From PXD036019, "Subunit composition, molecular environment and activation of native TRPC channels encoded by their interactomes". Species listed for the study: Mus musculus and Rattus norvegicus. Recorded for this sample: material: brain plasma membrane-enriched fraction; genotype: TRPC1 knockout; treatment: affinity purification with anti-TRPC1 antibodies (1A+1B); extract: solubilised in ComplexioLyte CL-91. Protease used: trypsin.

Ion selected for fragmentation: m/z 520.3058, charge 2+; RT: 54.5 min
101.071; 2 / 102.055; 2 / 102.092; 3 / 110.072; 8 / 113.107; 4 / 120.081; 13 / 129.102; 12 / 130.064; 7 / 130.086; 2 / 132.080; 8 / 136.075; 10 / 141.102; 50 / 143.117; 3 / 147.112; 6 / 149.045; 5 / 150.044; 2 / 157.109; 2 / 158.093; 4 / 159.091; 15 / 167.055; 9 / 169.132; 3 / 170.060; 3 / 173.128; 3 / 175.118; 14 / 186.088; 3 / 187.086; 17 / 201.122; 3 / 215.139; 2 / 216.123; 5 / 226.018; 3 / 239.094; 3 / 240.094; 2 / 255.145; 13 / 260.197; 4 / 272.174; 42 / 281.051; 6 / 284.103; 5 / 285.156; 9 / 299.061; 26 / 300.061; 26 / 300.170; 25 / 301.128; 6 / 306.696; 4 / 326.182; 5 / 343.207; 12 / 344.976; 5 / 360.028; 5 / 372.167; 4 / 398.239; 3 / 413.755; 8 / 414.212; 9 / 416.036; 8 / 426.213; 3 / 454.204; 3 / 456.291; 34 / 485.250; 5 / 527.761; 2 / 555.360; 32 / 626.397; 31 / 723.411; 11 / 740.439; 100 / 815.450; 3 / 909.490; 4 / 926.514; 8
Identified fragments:
157.109,y1-H2O
158.093,y1-NH3
159.091,immonium W
175.118,y1
186.088,internal NA
255.145,y2-NH3
272.174,y2
285.156,internal NAV
300.170,b2
301.128,internal WN
326.182,y3-NH3
343.207,y3
372.167,internal WNA
398.239,internal NAVI
414.212,b3
456.291,y4
485.250,b4
555.360,y5
626.397,y6
723.411,y7-NH3
740.439,y7
909.490,y8-NH3
926.514,y8
Ranked matches:
  LWNAVIAPR | almost certain
Modifications: none; Precursor mass error: -0.4 ppm; Explained intensity: 57%; Bonds covered: 8 of 8; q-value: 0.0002; Residues whose order the peaks leave open: none